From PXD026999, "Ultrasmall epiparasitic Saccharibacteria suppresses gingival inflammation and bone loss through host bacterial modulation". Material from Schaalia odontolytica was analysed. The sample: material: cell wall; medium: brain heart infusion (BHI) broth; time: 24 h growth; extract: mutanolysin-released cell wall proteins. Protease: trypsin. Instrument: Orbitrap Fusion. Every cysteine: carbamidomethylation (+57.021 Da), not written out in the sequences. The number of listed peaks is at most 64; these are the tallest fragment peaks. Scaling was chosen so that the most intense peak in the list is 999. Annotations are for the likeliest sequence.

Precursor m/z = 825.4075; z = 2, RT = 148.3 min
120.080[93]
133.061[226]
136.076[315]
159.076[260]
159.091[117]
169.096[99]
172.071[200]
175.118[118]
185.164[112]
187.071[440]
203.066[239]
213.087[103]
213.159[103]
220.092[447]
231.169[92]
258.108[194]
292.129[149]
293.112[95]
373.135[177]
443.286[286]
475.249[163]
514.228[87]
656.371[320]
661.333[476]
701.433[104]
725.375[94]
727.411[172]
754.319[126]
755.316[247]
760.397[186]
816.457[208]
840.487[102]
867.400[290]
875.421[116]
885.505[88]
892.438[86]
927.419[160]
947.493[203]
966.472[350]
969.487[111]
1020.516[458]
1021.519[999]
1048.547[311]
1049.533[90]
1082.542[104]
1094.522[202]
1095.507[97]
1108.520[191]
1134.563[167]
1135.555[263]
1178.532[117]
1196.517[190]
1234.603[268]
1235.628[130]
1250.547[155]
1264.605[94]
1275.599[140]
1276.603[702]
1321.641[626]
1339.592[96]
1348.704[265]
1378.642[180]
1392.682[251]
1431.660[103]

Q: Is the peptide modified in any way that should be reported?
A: No, none to report.

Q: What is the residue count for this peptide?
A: 15 residues long.

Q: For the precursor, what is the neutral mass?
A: A neutral mass of 1648.800 Da follows from (m/z − 1.00728) × 2.

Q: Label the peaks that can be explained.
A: 175.12 (y(1)), 701.43 (y(6)), 816.46 (y(7)), 947.49 (y(8)), 1048.55 (y(9)), 1234.60 (y(11)), 1321.64 (y(12)), 661.33 (y(12)^2)

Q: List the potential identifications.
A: ISQSGETMDTIQAIR (confidence 0.90)